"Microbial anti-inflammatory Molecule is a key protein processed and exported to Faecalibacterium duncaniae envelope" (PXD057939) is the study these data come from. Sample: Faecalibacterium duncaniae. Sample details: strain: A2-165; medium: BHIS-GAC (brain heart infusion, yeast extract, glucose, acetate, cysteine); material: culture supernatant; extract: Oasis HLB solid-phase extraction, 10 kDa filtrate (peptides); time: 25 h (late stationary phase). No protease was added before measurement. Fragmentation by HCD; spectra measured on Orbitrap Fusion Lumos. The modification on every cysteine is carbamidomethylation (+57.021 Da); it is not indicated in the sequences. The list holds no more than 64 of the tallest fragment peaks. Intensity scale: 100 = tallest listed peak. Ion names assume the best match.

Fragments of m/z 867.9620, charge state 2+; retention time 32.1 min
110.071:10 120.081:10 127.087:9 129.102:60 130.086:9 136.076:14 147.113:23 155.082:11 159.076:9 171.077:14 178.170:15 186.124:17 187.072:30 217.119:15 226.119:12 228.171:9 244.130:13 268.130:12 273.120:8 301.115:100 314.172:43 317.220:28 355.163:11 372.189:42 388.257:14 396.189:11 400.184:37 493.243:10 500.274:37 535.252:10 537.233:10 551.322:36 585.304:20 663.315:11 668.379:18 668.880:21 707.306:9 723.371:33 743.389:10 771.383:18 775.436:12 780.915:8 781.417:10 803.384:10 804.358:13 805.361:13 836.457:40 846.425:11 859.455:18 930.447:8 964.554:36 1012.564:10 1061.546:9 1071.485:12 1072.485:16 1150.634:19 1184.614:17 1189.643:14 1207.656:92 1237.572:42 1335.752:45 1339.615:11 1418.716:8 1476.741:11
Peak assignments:
y1: 147.113
y3: 317.220
y4: 388.257
y5: 551.322
y7: 723.371
y8: 836.457
y9: 964.554
y10: 1150.634
y11: 1207.656
y12: 1335.752
y12 2+: 668.379
b2: 187.072
b3: 301.115
b4: 400.184
b6: 585.304
b7: 771.383
b9: 1012.564
b11: 1184.614
b13: 1418.716
y1-H2O: 129.102
y1-NH3: 130.086
y11-H2O: 1189.643
a2: 159.076
a3: 273.120
a4: 372.189
a7: 743.389
precursor-NH3 2+: 859.455
int(KG): 186.124
int(VK): 228.171
imm. Y: 136.076
y12 2+ 13C: 668.880
Assignment: GENVKGWKIGDYAGIK
Posterior probability: 99%
Molecular formula: C79H123N21O23
Backbone bonds with an ion: 12 of 15
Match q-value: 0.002
Source protein: Alcohol dehydrogenase 1 (ADH1, P00330)
Residues: 77-92
Neutral mass: 1733.909 Da
Order not fixed by the main ion series: G1-E2, G10-D11, G14-I15